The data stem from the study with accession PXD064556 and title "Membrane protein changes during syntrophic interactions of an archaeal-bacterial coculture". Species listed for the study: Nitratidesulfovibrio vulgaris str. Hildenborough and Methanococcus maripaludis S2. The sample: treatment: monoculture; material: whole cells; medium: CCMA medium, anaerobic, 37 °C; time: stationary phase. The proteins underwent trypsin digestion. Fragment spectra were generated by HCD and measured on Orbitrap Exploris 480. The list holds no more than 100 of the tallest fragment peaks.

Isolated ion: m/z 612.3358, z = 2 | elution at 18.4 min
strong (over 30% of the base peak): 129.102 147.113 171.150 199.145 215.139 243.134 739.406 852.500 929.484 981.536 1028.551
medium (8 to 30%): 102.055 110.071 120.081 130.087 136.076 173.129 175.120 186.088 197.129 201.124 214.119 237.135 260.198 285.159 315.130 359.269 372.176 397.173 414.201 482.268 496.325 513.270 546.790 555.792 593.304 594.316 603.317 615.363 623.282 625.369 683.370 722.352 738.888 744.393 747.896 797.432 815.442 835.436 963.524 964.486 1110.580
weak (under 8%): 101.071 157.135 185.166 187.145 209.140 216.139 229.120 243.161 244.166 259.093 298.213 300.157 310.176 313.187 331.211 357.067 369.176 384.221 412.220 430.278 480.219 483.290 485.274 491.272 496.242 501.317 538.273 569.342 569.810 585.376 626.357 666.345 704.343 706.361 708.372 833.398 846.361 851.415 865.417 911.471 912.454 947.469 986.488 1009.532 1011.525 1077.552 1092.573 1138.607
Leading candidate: LEELNEHVLK - secure
Mods: none; Elemental formula: C54H90N14O18; Calculated mass: 1222.6558 Da; Precursor error: +1.1 ppm; Explained intensity: 49%; Backbone bonds with an ion: 9 of 9; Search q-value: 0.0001; Organism: Methanococcus maripaludis; Stretches of unproven order: none
What each peak is:
y1: 147.11
y2: 260.20
y3: 359.27
y4: 496.33
y5: 625.37
y5++: 313.19
y6: 739.41
y7: 852.50
y8: 981.54
y8++: 491.27
y9: 1110.58
y9++: 555.79
b2: 243.13
b3: 372.18
b7: 865.42
b8: 964.49
b9: 1077.55
y1-H2O: 129.10
y1-NH3: 130.09
y8-H2O: 963.52
y8-H2O++: 482.27
y9-H2O: 1092.57
y9-H2O++: 546.79
a2: 215.14
int HV-CO: 209.14
int HV: 237.14
int EE: 259.09
int NEHV: 480.22
imm E: 102.06
imm H: 110.07